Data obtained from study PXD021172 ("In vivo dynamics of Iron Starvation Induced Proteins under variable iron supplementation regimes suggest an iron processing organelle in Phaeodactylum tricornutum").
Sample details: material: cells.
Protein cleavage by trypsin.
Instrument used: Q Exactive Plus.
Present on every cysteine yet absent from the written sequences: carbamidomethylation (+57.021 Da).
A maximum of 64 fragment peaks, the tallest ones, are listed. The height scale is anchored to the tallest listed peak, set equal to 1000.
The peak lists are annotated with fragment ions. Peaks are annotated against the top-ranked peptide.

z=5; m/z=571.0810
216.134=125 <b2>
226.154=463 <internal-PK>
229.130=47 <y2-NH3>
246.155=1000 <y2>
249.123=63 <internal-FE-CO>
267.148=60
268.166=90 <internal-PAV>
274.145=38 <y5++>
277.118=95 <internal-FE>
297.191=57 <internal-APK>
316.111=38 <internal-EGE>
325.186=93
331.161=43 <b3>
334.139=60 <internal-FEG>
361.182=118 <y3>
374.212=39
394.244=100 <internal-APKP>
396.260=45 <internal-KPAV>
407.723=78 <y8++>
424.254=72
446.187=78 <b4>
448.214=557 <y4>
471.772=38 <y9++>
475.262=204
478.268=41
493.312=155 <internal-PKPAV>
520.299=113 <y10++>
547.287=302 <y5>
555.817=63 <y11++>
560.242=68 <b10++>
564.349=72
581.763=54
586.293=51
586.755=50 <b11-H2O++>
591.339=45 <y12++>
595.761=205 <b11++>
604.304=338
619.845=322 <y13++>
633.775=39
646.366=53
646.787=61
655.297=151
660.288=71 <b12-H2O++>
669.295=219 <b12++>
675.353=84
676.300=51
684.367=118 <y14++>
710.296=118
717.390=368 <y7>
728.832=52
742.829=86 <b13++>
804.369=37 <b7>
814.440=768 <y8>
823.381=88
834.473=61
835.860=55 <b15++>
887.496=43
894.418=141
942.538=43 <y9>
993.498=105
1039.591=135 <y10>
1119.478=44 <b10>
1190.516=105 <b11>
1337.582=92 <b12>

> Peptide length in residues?
27 amino acid residues.

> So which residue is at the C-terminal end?
Arginine, symbol R.

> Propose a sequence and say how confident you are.
SKDDTKEGEEAFFEGAAPKPAVVSDAR, firm, 99%
Likely co-fragmented peptide: SKSEYDIAVIETQAR [z=3] - y3 374.212, y4 475.262, y5 604.304, b6 710.296, b7 823.381, y8 887.496, b8 894.418